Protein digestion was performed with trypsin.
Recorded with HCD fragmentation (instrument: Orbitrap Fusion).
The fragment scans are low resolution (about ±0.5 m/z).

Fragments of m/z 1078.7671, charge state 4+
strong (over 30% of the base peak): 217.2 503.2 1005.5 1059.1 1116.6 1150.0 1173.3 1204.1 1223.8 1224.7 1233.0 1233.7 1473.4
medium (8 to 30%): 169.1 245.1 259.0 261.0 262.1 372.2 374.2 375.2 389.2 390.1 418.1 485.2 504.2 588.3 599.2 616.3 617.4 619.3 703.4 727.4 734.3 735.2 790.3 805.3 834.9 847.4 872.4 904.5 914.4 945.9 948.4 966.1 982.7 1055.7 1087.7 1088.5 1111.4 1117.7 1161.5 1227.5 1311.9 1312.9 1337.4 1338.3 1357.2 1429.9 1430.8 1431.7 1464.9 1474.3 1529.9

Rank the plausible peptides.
{"LMEEISYDASDLSGQNITIDADYVSKHLDALVADEDLSR": "99%"}

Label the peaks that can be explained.
y2 at 262.1 | y5 at 619.3 | y6 at 734.3 | y7 at 805.3 | y8 at 904.5 | y10 at 1088.5 | y13^2 at 727.4 | y15^2 at 834.9 | y17^2 at 966.1 | y19^2 at 1059.1 | y20^2 at 1116.6 | y21^2 at 1173.3 | y22^2 at 1223.8 | y24^2 at 1337.4 | y26^2 at 1429.9 | y27^2 at 1473.4 | y27^3 at 982.7 | y28^2 at 1529.9 | y30^3 at 1087.7 | y32^3 at 1150.0 | y33^3 at 1204.1 | y34^3 at 1233.0 | b2 at 245.1 | b3 at 374.2 | b4 at 503.2 | b5 at 616.3 | b6 at 703.4 | b4-H2O at 485.2 | a2 at 217.2 | a5 at 588.3 | y31^3 or a10 at 1111.4 | b4 M+1 at 504.2 | b5 M+1 at 617.4

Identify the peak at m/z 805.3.
What appears at m/z 805.3 is y7, namely the last 7 residues (ADEDLSR), charge 1+.